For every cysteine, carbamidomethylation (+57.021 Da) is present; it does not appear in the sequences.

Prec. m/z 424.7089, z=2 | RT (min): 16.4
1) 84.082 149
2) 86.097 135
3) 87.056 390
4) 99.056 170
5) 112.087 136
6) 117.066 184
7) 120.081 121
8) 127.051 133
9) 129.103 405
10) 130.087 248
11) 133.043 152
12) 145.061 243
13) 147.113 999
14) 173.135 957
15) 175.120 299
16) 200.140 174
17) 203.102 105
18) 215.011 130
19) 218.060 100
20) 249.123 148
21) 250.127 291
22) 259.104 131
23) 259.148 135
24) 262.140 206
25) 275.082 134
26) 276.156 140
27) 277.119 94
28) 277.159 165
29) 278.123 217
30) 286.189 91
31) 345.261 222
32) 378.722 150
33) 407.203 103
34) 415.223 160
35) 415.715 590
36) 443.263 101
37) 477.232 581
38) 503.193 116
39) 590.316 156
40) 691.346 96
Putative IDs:
1. GSNISQDK	confident
Mods: none | Elemental formula: C33H57N11O15 | Calculated monoisotopic mass: 847.4036 Da | Cleavages seen: 5 of 7 | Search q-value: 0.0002 | Organism: Ectocarpus siliculosus | Measured neutral mass: 847.403 Da | Residues the ladder does not order: G1-S2, S5-Q6
Peak identities: 84.08 = Imm-K-NH3, 86.10 = Imm-L/I, 87.06 = Imm-N, 117.07 = a2, 127.05 = b2-H2O, 129.10 = y1-H2O, 130.09 = y1-NH3, 145.06 = b2, 147.11 = y1, 259.10 = b3, 262.14 = y2, 477.23 = y4, 590.32 = y5

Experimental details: Source species: Ectocarpus siliculosus. Conditions of this sample: strain: Ec32; material: histones from isolated nuclei; extract: acid-extracted histones, SDS-PAGE gel band, protease digest. The proteins were cleaved with trypsin. Peptides were fragmented with HCD and the spectra were recorded on Q Exactive HF-X.